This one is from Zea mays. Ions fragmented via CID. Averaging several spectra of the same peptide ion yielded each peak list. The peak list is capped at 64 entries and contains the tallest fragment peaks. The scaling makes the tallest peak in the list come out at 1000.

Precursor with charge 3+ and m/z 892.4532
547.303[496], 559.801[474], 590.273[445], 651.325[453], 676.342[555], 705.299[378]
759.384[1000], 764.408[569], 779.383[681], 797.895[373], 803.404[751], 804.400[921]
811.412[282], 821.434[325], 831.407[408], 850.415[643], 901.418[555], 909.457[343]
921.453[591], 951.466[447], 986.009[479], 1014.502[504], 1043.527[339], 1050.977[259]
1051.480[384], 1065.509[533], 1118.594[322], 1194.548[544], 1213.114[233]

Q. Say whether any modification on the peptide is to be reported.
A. No reportable modification.

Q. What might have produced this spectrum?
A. SYPEIDPVLGSPLLENFQEDSVVK, 99%

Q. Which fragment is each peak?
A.
y13^2: 759.384
y7: 804.400
y6: 676.342
b8: 901.418
y10: 1194.548
y9: 1065.509
b9: 1014.502
y5: 547.303
y18^2: 986.009
int. PEIDPV: 651.325
y8: 951.466
b5: 590.273
y15^2: 831.407
b6: 705.299
y19^2: 1043.527
y22^2: 1213.114

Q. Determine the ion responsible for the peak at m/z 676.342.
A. m/z 676.342 represents y6, namely the last 6 residues (EDSVVK), charge 1+.

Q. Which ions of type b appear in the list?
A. b5, b6, b8 and b9.

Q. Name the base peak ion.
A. Peak m/z 759.384 -> y13^2: the last 13 residues (PLLENFQEDSVVK), charge 2+.

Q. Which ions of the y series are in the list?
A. y5, y6, y7, y8, y9, y10, y13, y15, y18, y19 and y22.